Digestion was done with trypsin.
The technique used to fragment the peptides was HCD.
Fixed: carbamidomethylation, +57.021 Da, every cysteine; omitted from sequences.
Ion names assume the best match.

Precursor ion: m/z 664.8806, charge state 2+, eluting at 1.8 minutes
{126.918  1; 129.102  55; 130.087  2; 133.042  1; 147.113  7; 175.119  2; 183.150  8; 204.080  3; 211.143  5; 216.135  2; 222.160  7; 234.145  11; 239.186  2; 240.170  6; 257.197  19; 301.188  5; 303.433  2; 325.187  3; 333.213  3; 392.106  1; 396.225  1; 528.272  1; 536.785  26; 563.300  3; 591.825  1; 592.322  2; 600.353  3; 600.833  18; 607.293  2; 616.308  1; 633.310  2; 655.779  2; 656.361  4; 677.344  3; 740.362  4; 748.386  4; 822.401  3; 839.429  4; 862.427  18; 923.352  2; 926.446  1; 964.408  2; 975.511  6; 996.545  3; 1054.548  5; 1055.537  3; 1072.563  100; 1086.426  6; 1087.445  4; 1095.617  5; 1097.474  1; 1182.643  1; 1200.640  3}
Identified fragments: {"147.113": "y1", "234.145": "y2", "333.213": "y3", "563.300": "y5", "677.344": "y6", "748.386": "y7", "862.427": "y8", "975.511": "y9", "1072.563": "y10", "536.785": "y10++", "600.833": "y11++", "257.197": "b2", "996.545": "b9", "1095.617": "b10", "1182.643": "b11", "591.825": "b11++", "129.102": "y1-H2O", "130.087": "y1-NH3", "216.135": "y2-H2O", "1054.548": "y10-H2O", "1055.537": "y10-NH3", "528.272": "y10-NH3++", "592.322": "y11-NH3++", "239.186": "b2-H2O", "240.170": "b2-NH3", "656.361": "parent-NH3++", "183.150": "int PI-CO", "211.143": "int PI", "325.187": "int PIN", "396.225": "int PINA"}
Proposed sequence: KKPINANTEVSK
Estimated probability: 99%
Mods: none
Formula: C57H101N17O19
Mass error: +0.5 ppm
Backbone bonds with an ion: 10 of 11
Observed mass: 1327.747 Da